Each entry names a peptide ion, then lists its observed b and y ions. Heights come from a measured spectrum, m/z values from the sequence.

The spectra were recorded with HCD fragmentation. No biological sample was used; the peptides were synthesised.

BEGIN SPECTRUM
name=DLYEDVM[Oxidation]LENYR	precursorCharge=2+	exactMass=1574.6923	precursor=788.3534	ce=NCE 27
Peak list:
1055.483	1.00 y8
841.387	0.92 y6
1184.525	0.87 y9
229.118	0.73 b2
694.352	0.58 y5
581.268	0.53 y4
940.456	0.43 y7
674.298	0.42 y10++
452.225	0.41 y3
392.182	0.39 b3
1347.589	0.29 y10
338.182	0.23 y2
636.251	0.19 b5
175.119	0.13 y1
521.224	0.13 b4
735.320	0.11 b6
882.355	0.08 b7
528.245	0.04 y8++
592.766	0.04 y9++
421.197	0.04 y6++
995.439	0.04 b8
470.731	0.03 y7++
1124.482	0.02 b9
730.840	0.02 y11++
1401.588	0.01 b11
END SPECTRUM

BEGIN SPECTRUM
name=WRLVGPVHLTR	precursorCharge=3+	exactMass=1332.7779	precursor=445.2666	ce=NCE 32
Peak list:
612.362	1.00 b5
526.310	0.81 y4
263.658	0.76 y4++
389.251	0.75 y3
808.483	0.43 b7
625.378	0.23 y5
276.167	0.22 y2
175.119	0.17 y1
473.275	0.09 b8++
343.188	0.07 b2
355.211	0.07 b6++
779.452	0.06 y7
456.272	0.06 b3
361.719	0.05 y6++
709.414	0.05 b6
555.340	0.05 b4
306.684	0.04 b5++
722.431	0.03 y6
574.357	0.02 y10++
439.764	0.02 y8++
313.193	0.01 y5++
496.306	0.01 y9++
878.521	0.01 y8
529.817	0.01 b9++
580.340	0.01 b10++
945.542	0.01 b8
END SPECTRUM

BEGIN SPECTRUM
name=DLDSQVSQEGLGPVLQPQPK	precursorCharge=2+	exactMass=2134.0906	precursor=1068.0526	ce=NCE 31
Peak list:
469.277	1.00 y4
963.562	0.74 y9
244.166	0.56 y2
1133.668	0.50 y11
1477.801	0.48 y14
906.541	0.38 y8
559.236	0.35 b5
658.304	0.29 b6
344.145	0.28 b3
1262.710	0.25 y12
229.118	0.19 b2
710.420	0.15 y6
1390.769	0.13 y13
1576.869	0.12 y15
597.336	0.11 y5
431.177	0.11 b4
1002.437	0.11 b9
1076.646	0.09 y10
147.113	0.07 y1
745.336	0.06 b7
1172.543	0.06 b11
END SPECTRUM

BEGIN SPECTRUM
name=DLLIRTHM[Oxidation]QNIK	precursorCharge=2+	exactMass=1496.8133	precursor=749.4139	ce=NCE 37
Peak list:
229.118	1.00 b2
849.494	0.76 b7
147.113	0.74 y1
887.440	0.44 y7
562.798	0.34 b9++
342.202	0.34 b3
611.388	0.31 b5
619.819	0.30 b10++
374.240	0.22 y3
498.768	0.21 b8++
END SPECTRUM

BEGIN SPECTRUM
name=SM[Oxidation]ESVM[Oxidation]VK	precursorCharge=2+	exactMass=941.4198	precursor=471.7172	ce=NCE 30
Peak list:
708.360	1.00 y6
235.075	0.44 b2
579.317	0.43 y5
147.113	0.24 y1
393.217	0.18 y3
246.181	0.11 y2
492.285	0.11 y4
428.201	0.11 y7++
364.117	0.08 b3
END SPECTRUM

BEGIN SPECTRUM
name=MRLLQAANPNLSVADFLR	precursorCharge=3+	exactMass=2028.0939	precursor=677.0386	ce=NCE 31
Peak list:
807.436	1.00 y7
898.493	0.80 b8
621.336	0.61 y5
720.404	0.59 y6
566.311	0.46 y10++
784.450	0.46 b7
1131.616	0.32 y10
920.520	0.32 y8
175.119	0.21 y1
550.298	0.20 y4
713.413	0.18 b6
611.840	0.17 b11++
435.271	0.16 y3
642.376	0.16 b5
655.356	0.16 b12++
1034.563	0.15 y9
1109.588	0.14 b10
498.276	0.13 b9++
201.120	0.12 b3++
871.483	0.07 y16++
357.210	0.07 b6++
555.298	0.07 b10++
514.317	0.06 b4
623.333	0.06 y11++
321.691	0.04 b5++
311.171	0.04 y5++
END SPECTRUM

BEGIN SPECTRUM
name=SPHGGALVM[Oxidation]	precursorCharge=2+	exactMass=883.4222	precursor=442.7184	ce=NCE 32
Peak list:
166.053	1.00 y1
620.315	0.31 b7
507.231	0.17 b6
265.122	0.16 y2
719.383	0.08 b8
322.151	0.05 b3
185.092	0.02 b2
379.172	0.01 b4
END SPECTRUM

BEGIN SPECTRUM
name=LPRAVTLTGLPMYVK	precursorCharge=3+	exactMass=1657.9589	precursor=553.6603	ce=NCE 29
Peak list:
637.338	1.00 y5
909.552	0.41 b9
807.443	0.38 y7
908.491	0.30 y8
319.173	0.27 y5++
751.482	0.26 b7
638.398	0.22 b6
1022.636	0.08 b10
409.245	0.08 y3
537.351	0.07 b5
750.422	0.07 y6
455.279	0.06 b9++
147.113	0.05 y1
211.144	0.04 b2
852.530	0.04 b8
540.285	0.04 y4
319.703	0.03 b6++
426.769	0.03 b8++
246.181	0.03 y2
1021.575	0.02 y9
375.715	0.02 y6++
454.749	0.01 y8++
367.245	0.01 b3
376.245	0.01 b7++
438.282	0.01 b4
END SPECTRUM

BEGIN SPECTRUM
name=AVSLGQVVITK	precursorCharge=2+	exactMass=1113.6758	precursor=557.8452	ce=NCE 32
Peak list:
744.461	1.00 y7
944.578	0.57 y9
171.113	0.41 b2
258.145	0.32 b3
361.245	0.16 y3
857.545	0.16 y8
248.160	0.15 y2
460.313	0.13 y4
559.381	0.11 y5
687.440	0.08 y6
147.113	0.07 y1
429.276	0.03 y8++
472.792	0.02 y9++
522.327	0.02 y10++
371.229	0.02 b4
754.446	0.01 b8
428.250	0.01 b5
655.377	0.01 b7
867.530	0.01 b9
END SPECTRUM

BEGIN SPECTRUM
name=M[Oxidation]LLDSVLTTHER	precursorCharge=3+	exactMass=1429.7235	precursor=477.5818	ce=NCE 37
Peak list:
643.316	1.00 y5
756.400	0.65 y6
542.268	0.52 y4
441.220	0.33 y3
175.119	0.28 y1
304.162	0.16 y2
261.127	0.15 b2
374.211	0.14 b3
221.114	0.13 y3++
942.500	0.11 y8
378.704	0.11 y6++
322.162	0.10 y5++
1057.527	0.09 y9
271.638	0.09 y4++
855.468	0.08 y7
489.238	0.04 b4
576.270	0.03 b5
428.238	0.02 y7++
529.267	0.02 y9++
471.754	0.02 y8++
585.809	0.01 y10++
1170.611	0.01 y10
END SPECTRUM